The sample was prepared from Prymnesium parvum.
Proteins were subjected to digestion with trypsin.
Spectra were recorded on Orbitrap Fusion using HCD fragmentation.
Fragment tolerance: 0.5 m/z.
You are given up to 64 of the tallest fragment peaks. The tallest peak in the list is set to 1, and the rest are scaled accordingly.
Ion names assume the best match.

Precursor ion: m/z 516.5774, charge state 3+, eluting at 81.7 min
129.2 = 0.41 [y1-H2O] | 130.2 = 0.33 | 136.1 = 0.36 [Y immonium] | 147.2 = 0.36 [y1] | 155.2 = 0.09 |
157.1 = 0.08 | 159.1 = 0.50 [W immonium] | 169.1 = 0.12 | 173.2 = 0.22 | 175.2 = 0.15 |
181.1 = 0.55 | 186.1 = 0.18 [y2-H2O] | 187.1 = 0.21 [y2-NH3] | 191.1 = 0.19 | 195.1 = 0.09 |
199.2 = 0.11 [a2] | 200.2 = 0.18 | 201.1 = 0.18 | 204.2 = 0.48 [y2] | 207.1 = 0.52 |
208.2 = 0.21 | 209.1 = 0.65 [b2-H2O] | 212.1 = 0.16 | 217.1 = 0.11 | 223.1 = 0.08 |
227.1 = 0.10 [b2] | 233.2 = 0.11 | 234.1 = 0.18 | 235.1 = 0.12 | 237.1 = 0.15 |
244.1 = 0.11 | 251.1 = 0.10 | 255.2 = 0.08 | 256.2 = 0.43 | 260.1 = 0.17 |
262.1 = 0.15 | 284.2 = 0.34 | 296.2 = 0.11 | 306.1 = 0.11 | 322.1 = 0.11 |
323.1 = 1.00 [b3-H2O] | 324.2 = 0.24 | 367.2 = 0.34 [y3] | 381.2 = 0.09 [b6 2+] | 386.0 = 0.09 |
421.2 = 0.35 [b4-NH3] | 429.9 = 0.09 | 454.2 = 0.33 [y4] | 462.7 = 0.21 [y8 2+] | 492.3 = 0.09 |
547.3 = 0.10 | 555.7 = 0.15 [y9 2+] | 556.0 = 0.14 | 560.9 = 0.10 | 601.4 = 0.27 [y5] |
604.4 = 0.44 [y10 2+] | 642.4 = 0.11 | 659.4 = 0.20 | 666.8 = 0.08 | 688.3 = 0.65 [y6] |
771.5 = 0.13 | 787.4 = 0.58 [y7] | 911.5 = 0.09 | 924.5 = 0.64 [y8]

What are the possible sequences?
1) EPNPWHVSFSYGK: very strong, 99%